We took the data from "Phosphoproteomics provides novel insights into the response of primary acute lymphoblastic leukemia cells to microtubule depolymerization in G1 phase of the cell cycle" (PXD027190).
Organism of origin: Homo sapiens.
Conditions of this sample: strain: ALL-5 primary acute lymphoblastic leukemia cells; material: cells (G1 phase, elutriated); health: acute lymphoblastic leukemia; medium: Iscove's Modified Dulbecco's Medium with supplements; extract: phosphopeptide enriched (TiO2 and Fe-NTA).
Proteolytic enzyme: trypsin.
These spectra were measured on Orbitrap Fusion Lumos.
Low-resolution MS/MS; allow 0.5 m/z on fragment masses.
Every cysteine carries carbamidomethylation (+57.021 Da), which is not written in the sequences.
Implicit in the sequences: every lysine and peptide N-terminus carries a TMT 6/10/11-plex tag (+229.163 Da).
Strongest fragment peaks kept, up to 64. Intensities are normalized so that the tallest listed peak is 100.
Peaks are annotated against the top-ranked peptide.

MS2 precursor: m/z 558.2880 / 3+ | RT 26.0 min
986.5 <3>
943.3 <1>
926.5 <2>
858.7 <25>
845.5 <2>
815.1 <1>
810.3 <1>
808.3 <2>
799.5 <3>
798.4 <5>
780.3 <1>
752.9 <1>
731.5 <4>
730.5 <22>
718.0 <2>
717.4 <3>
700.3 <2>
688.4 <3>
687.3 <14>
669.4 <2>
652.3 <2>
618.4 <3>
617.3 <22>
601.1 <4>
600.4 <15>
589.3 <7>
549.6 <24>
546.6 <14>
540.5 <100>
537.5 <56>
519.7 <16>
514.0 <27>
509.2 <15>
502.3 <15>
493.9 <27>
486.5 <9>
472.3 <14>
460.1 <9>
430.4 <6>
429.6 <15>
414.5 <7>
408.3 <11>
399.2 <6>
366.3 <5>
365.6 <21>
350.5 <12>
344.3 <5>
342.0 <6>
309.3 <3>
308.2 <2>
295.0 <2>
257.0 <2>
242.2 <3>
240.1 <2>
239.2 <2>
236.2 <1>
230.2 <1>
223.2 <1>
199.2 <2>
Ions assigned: b5 2+ 365.6 | y5-H2O 2+ 399.2 | y5 2+ 408.3 | y6 2+ 472.3 | b3 486.5 | b7 2+ 493.9 | y3-H3PO4 502.3 | b8 2+ 537.5 | b4 617.3 | b4 iso1 618.4 | y4 687.3 | y4 iso1 688.4 | y5-H3PO4 717.4 | b5 730.5 | b5 iso1 731.5 | y5-NH3 798.4 | y5-NH3 iso1 799.5 | y6-H3PO4 845.5 | b6 858.7 | b7 986.5
Ranked matches: {"AANMLQQSGS[Phospho]K": "secure"}
Modifications: phosphorylation on S10 | Formula: C61[13C]8H120N17[15N]2O24PS | Error: +0.0 ppm | Cleavages seen: 6 of 10 | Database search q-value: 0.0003 | Observed mass: 1671.842 Da